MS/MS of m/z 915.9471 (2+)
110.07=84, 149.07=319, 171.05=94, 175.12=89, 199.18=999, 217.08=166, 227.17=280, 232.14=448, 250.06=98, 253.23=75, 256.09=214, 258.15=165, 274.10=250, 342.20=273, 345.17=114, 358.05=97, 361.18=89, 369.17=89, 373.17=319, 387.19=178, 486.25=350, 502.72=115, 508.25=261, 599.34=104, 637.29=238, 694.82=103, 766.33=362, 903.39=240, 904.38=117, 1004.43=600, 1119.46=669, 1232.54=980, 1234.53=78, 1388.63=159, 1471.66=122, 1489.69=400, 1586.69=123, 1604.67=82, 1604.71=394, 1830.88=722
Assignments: y1 +R (175.12) | y2 +G (232.14) | y3 +E (361.18) | y4 +F (508.25) | y5 +E (637.29) | y6 +E (766.33) | y7 +H (903.39) | y8 +T (1004.43) | y8(2+) (502.72) | y9 +D (1119.46) | y10 +L (1232.54) | y12 +GV (1388.63) | y12(2+) (694.82) | y13 +T (1489.69) | y14 +D (1604.71) | b2 +II (227.17) | b3 +D (342.20) | b6 +TGV (599.34) | y13-18 (1471.66) | y14-18 (1586.69) | a2 (199.18) | precursor (1830.88) | int. DT (217.08) | int. DTG-18 (256.09) | int. TGV (258.15) | int. DTG (274.10) | int. DTGV (373.17) | int. IDTG (387.19) | imm(H) (110.07)
Putative peptide: IIDTGVLDTHEEFEGR
Confidence: confident
Bond coverage: 13 of 15
Measured neutral mass: 1829.880 Da
Stretches of unproven order: G5-V6

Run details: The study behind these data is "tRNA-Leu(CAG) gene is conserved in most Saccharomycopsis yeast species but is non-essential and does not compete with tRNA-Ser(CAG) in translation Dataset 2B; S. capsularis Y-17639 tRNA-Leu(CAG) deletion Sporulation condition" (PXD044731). The sample was taken from Saccharomycopsis capsularis. Experimental condition: strain: NRRL Y-17639; genotype: tRNA-Leu(CAG) deletion; material: cells; treatment: sporulation condition; medium: YM agar; time: 24 days at 25 °C. Digested with trypsin. The experiment used Q Exactive as its mass spectrometer. Fragments with a clear isotope pattern were recalculated as singly charged ions.